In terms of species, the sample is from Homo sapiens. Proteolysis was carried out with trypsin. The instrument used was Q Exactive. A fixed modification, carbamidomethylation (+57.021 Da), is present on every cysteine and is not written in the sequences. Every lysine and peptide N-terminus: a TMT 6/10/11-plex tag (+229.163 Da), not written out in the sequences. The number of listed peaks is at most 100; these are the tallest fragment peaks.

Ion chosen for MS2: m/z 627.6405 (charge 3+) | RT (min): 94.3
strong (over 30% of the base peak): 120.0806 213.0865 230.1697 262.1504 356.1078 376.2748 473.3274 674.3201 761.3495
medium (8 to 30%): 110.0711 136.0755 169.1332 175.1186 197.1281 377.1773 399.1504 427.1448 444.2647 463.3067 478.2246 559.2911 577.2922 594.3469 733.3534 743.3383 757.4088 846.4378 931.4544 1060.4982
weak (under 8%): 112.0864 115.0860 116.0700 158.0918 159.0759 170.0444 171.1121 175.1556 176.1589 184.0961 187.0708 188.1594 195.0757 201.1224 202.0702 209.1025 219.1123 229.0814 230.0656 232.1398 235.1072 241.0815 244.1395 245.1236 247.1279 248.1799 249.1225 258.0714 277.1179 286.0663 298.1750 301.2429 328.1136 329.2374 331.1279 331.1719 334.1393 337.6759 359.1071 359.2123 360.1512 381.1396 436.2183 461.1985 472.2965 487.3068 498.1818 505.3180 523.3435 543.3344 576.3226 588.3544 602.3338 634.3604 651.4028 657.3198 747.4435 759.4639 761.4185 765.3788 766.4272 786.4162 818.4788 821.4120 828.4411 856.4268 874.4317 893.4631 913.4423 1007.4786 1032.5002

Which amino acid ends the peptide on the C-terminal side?
Arginine, written R.

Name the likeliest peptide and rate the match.
1. VDDDSLGEFPVTN(deam)SR	0.99

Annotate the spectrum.
262.1504	y2
120.0806	imm. F
230.1697	intact tag
761.3495	b5
674.3201	b4
559.2911	b3
931.4544	b7
169.1332	PV-28 internal
743.3383	b5-18
175.1186	y1
478.2246	y4
1060.4982	b8
377.1773	y3
444.2647	b2
846.4378	a6
733.3534	a5
197.1281	PV internal
577.2922	y5
277.1179	EF internal
187.0708	GE internal
329.2374	b1
245.1236	y2-17
1032.5002	a8
874.4317	b6
158.0918	y1-17
301.2429	a1
334.1393	GEF internal
821.4120	y7
298.1750	PVT internal
249.1225	EF-28 internal
360.1512	y3-17
159.0759	GE-28 internal
244.1395	y2-18
461.1985	y4-17
112.0864	imm. R-17
657.3198	y6-17
856.4268	b6-18
1007.4786	y9
171.1121	LG internal
337.6759	y6^2
201.1224	SL internal
913.4423	b7-18

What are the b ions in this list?
b1, b2, b3, b4, b5, b6, b7 and b8.